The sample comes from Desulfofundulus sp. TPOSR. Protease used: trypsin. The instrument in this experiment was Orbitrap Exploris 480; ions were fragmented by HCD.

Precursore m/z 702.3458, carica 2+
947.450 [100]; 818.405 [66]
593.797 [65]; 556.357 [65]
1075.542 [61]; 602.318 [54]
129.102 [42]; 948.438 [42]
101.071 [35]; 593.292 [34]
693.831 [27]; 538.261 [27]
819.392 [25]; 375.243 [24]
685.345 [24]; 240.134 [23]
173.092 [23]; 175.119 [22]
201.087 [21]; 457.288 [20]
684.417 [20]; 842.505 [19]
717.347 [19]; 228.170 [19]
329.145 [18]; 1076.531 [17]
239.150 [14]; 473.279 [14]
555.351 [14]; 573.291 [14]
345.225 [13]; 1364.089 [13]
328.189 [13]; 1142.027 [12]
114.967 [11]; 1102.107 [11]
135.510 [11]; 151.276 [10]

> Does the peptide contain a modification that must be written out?
No, none.

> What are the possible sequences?
AEQKETDEQGLR - 0.99

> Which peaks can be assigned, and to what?
175.119 → y1
345.225 → y3
473.279 → y4
602.318 → y5
717.347 → y6
818.405 → y7
947.450 → y8
1075.542 → y9
201.087 → b2
329.145 → b3
593.292 → y10-H2O^2+
593.797 → y10-NH3^2+
173.092 → a2
693.831 → prec-NH3^2+
101.071 → imm(Q)

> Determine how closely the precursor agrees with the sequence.
The mass error is +5.8 ppm, as the calculated m/z is 702.3417.